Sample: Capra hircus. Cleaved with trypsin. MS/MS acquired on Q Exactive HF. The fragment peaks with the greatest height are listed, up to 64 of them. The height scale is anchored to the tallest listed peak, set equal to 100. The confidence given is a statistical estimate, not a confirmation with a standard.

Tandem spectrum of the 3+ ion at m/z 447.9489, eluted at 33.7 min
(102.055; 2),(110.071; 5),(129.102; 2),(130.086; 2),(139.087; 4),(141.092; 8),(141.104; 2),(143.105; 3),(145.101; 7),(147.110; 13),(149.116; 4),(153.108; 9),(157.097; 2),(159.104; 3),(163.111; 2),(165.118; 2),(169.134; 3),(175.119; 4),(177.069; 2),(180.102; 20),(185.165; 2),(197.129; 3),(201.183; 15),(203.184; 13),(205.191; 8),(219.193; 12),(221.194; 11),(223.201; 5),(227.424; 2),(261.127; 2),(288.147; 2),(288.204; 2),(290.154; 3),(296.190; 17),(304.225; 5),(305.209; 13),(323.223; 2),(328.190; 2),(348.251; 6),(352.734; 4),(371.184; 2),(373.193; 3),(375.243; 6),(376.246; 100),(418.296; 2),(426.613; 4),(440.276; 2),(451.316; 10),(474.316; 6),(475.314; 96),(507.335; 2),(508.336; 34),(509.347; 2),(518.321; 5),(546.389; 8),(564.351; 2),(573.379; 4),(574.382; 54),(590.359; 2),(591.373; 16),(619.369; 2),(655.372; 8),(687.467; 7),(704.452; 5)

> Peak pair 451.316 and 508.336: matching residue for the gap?
Observed difference: 57.020. Matching residue: glycine (G). Residue mass: 57.021.

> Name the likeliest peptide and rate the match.
[iTRAQ8plex]-AVVLM[Oxidation]GK[iTRAQ8plex] - 98%

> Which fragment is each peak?
b1+ 376.246
b2+ 475.314
b3+ 574.382
y2+ 508.336
y3-CH4SO++ 296.190
y3-CH4SO+ 591.373
intact tag 305.209
y1+ 451.316
a3+ 546.389
y3+ 655.372
b4+ 687.467
a1+ 348.251
y4-CH4SO+ 704.452
parent-CH4SO+++ 426.613
y3++ 328.190
int LM[Oxidation] 261.127

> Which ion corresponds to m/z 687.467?
Peak m/z 687.467 -> b4+: the first 4 residues (AVVL), charge 1+.

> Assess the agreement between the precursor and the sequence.
m/z calculated: 447.9510. Resulting error: -4.6 ppm.

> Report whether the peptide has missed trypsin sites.
Count: 0.

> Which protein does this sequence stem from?
Large ribosomal subunit protein uL10 (LOC102174301, A0A452FRI0), residues 51 to 57; it is shared, with other genes numbering 1.